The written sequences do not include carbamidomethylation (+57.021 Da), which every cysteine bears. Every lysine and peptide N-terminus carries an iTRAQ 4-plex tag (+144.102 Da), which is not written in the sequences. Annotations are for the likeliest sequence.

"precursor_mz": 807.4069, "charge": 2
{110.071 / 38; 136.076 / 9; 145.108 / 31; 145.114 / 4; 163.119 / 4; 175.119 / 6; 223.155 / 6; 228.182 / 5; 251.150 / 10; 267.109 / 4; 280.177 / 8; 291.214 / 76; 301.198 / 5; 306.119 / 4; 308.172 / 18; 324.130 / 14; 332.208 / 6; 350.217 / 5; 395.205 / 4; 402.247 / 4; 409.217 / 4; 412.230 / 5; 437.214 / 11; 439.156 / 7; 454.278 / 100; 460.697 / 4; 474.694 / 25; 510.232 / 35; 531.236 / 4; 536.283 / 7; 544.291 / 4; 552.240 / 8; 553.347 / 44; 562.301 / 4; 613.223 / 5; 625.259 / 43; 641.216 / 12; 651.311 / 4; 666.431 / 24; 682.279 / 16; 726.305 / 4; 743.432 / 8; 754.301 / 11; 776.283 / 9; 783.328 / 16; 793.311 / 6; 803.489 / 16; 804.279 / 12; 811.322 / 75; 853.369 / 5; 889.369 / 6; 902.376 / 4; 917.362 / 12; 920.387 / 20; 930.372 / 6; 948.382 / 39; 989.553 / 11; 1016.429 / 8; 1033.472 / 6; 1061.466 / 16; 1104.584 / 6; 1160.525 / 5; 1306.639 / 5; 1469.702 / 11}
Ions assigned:
m/z 454.278: y2
m/z 291.214: y1
m/z 811.322: b6
m/z 553.347: y3
m/z 625.259: b4
m/z 948.382: b7
m/z 110.071: immonium H
m/z 510.232: b3
m/z 145.108: intact tag
m/z 474.694: b7^2
m/z 666.431: y4
m/z 920.387: a7
m/z 308.172: b1
m/z 803.489: y5
m/z 682.279: b5
m/z 1061.466: b8
m/z 783.328: a6
m/z 324.130: int(GEH)
m/z 989.553: y7
m/z 437.214: int(GEHL)
m/z 251.150: int(HL)
m/z 136.076: immonium Y
m/z 280.177: a1
m/z 439.156: int(DGEH)
m/z 223.155: int(HL-CO)
m/z 1033.472: a8
m/z 793.311: b6-H2O
m/z 930.372: b7-H2O
m/z 1104.584: y8
m/z 350.217: int(HLV)
m/z 1160.525: b9
m/z 1306.639: y10
m/z 267.109: int(EH)
m/z 395.205: b2
m/z 402.247: y5^2
m/z 531.236: b8^2
m/z 306.119: int(GEH-H2O)
Candidate: YSDDGEHLVYK - confident
Mods: only the fixed ones; Monoisotopic mass: 1612.7977 Da; Precursor mass error: +1.0 ppm; Bond coverage: 10 of 10; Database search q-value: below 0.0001; Taxon: Mus musculus; Order not fixed by the main ion series: none

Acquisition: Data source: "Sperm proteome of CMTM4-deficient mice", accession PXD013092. Organism: Mus musculus. Proteins were cut into peptides with trypsin. MS used: Q Exactive.